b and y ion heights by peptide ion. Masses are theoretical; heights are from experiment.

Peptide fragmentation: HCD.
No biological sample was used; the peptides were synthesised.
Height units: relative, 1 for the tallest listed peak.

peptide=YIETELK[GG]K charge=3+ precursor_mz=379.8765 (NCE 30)
(147.113 0.73)[y1] (277.155 0.53)[b2] (389.251 1.00)[y2] (406.197 0.15)[b3] (502.335 0.57)[y3] (507.245 0.11)[b4] (631.377 0.35)[y4] (732.425 0.50)[y5]
(861.468 0.24)[y6]

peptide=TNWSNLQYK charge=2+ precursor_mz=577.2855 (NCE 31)
(147.113 0.15)[y1] (216.098 0.81)[b2] (310.176 0.33)[y2] (402.177 0.07)[b3] (438.235 0.17)[y3] (469.740 0.05)[y7(2+)] (489.209 0.02)[b4] (526.762 0.02)[y8(2+)]
(551.319 0.18)[y4] (665.362 0.36)[y5] (716.336 0.03)[b6] (752.394 0.93)[y6] (938.473 1.00)[y7] (1007.458 0.02)[b8] (1052.516 0.05)[y8]

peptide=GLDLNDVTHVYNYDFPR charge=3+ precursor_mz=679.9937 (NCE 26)
(171.113 0.35)[b2] (272.172 0.04)[y2] (286.140 0.42)[b3] (399.224 0.04)[b4] (419.240 0.17)[y3] (534.267 0.07)[y4] (605.786 0.07)[y9(2+)] (656.309 0.11)[y10(2+)]
(697.330 0.07)[y5] (705.844 0.10)[y11(2+)] (763.357 0.21)[y12(2+)] (811.373 0.12)[y6] (820.379 0.64)[y13(2+)] (876.921 0.34)[y14(2+)] (934.434 1.00)[y15(2+)] (974.437 0.15)[y7]
(1064.537 0.01)[b10] (1073.505 0.06)[y8] (1210.564 0.04)[y9] (1311.612 0.04)[y10]

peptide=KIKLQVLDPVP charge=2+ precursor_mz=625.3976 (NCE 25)
(116.071 0.39)[y1] (215.139 0.02)[y2] (242.186 0.02)[b2] (312.192 0.12)[y3] (427.219 0.02)[y4] (469.805 0.07)[b8(2+)] (483.365 0.01)[b4] (518.332 0.15)[b9(2+)]
(567.866 1.00)[b10(2+)] (611.424 0.02)[b5] (710.492 0.03)[b6] (823.576 0.05)[b7] (938.603 0.18)[b8] (1035.656 0.02)[b9] (1134.724 0.27)[b10]

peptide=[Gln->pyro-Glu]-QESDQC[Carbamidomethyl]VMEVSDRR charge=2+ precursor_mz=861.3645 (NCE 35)
(175.119 0.56)[y1] (241.082 0.16)[b2] (328.114 0.12)[b3] (331.220 0.85)[y2] (443.141 0.33)[b4] (446.247 0.04)[y3] (446.719 0.03)[y7(2+)] (496.253 0.10)[y8(2+)]
(533.279 0.05)[y4] (571.199 0.39)[b5] (576.268 0.10)[y9(2+)] (640.298 1.00)[y10(2+)] (697.811 0.07)[y11(2+)] (731.230 0.38)[b6] (741.327 0.15)[y12(2+)] (761.390 0.05)[y6]
(830.299 0.12)[b7] (892.431 0.08)[y7] (961.339 0.04)[b8]